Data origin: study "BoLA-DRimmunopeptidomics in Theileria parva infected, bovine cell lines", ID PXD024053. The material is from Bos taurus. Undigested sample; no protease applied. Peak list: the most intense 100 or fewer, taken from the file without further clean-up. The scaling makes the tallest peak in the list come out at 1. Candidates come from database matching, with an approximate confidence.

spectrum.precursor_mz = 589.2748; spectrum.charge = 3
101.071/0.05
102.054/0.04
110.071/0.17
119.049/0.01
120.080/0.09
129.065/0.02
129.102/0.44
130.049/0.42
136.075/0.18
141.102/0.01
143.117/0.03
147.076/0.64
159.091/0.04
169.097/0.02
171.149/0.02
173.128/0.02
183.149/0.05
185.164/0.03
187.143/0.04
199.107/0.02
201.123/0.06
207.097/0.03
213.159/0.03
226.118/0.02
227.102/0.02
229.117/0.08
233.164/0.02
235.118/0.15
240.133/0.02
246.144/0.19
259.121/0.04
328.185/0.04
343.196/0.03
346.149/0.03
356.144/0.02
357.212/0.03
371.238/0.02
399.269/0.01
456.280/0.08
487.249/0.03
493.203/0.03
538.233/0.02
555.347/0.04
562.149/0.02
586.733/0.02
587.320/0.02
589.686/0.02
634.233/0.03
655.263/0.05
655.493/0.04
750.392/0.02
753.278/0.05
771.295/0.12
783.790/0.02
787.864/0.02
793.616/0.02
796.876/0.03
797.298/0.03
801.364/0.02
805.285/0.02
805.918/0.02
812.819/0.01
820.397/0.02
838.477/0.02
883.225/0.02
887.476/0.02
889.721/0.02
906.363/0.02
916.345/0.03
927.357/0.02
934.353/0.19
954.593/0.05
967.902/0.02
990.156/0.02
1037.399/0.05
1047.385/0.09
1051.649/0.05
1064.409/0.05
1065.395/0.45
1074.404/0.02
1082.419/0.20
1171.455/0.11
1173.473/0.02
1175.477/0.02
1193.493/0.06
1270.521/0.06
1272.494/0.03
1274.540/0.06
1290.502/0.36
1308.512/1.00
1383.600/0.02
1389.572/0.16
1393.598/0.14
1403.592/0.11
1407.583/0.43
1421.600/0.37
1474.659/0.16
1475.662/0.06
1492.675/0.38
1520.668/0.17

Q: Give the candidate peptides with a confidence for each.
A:
1. HPEEYDYMKDIVVQ: 0.99

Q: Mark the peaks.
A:
101.071 immonium Q
102.054 immonium E
110.071 immonium H
129.065 y1-H2O
130.049 y1-NH3
136.075 immonium Y
147.076 y1
185.164 internal-IV-CO
199.107 internal-PE-CO
213.159 internal-IV
227.102 internal-PE
229.117 y2-NH3
235.118 b2
246.144 y2
328.185 y3-NH3
346.149 b3-H2O
356.144 internal-PEE
357.212 internal-KDI
456.280 internal-KDIV
493.203 b4
538.233 internal-DYMK
634.233 internal-PEEYD
753.278 b6-H2O
771.295 b6
797.298 internal-PEEYDY
801.364 b13-H2O^2
906.363 a7
916.345 b7-H2O
934.353 b7
1037.399 a8
1047.385 b8-H2O
1065.395 b8
1175.477 b9-H2O
1193.493 b9
1290.502 b10-H2O
1308.512 b10
1393.598 a11
1403.592 b11-H2O
1421.600 b11
1492.675 a12
1520.668 b12

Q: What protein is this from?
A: Calumenin (CALU, Q3T0K1), residues 181 to 194.

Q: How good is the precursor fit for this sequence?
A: Using the theoretical m/z of 589.2749, one obtains an error of -0.2 ppm.

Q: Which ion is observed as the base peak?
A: The peak at m/z 1308.512 comes from b10, that is, the first 10 residues (HPEEYDYMKD), charge 1+.